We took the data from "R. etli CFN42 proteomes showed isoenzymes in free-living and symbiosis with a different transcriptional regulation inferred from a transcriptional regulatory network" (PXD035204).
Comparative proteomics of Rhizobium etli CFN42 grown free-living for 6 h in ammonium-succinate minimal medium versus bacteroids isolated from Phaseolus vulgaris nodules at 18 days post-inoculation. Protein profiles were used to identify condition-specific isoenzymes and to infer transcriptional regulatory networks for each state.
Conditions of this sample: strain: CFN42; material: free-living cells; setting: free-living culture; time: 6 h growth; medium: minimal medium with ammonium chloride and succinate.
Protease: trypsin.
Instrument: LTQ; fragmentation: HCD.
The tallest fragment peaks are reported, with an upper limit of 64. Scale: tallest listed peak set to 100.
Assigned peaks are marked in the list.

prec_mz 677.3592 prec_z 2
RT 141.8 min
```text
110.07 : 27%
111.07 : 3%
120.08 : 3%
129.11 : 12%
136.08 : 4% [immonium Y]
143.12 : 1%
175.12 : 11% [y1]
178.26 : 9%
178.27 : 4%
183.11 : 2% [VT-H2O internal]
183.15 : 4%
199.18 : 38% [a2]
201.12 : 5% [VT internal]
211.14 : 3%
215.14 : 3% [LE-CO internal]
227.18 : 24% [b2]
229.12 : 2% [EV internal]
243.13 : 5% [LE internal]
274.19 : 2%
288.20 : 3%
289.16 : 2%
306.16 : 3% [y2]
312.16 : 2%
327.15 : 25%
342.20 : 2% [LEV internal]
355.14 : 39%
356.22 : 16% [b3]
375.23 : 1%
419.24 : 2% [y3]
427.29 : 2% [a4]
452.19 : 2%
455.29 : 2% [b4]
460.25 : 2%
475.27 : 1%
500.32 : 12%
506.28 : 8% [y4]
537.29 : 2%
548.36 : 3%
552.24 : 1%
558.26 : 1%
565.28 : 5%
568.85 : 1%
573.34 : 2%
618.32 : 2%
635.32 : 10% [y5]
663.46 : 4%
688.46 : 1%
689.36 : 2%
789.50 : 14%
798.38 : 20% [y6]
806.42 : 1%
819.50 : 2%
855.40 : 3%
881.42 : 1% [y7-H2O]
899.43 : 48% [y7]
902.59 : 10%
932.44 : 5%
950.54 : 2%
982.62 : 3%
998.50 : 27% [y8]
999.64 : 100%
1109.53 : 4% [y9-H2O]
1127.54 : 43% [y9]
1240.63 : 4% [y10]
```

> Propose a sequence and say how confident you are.
1. LLEVTYESLMR (0.99)

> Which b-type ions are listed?
b2, b3 and b4.

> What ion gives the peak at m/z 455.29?
That's b4 at m/z 455.29, in other words the first 4 residues (LLEV), charge 1+.